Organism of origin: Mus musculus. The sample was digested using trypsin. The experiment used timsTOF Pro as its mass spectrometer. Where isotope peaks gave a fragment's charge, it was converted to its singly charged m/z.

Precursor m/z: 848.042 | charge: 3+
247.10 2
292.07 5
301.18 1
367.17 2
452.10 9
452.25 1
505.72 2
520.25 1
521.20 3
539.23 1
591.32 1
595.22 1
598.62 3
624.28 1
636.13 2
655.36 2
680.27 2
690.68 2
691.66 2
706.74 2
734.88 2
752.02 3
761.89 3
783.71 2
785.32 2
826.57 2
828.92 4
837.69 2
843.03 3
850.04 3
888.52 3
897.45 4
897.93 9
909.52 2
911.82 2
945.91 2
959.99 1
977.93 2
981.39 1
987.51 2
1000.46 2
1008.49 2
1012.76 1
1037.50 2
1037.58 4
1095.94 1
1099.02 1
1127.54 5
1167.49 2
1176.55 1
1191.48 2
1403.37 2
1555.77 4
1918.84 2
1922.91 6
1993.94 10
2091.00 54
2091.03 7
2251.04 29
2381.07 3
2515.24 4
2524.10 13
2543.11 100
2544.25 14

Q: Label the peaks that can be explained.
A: 909.52 is y(7); 1037.58 is y(8) +Q; 734.88 is y(11)++ +C(+57.02)RD; 1555.77 is y(12) +S; 828.92 is y(13)++ +T; 897.45 is y(14)++ +H; 1922.91 is y(15) +E; 1993.94 is y(16) +A; 2091.00 is y(17) +P; 2251.04 is y(18) +C(+57.02); 292.07 is b(2) +C(+57.02)M; 452.10 is b(3) +C(+57.02); 1037.50 is y(17)-NH3++

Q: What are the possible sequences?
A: C(+57.02)MC(+57.02)PAEHTSC(+57.02)RDQPFTILYR
Estimated confidence: 99%
Runners-up: nothing close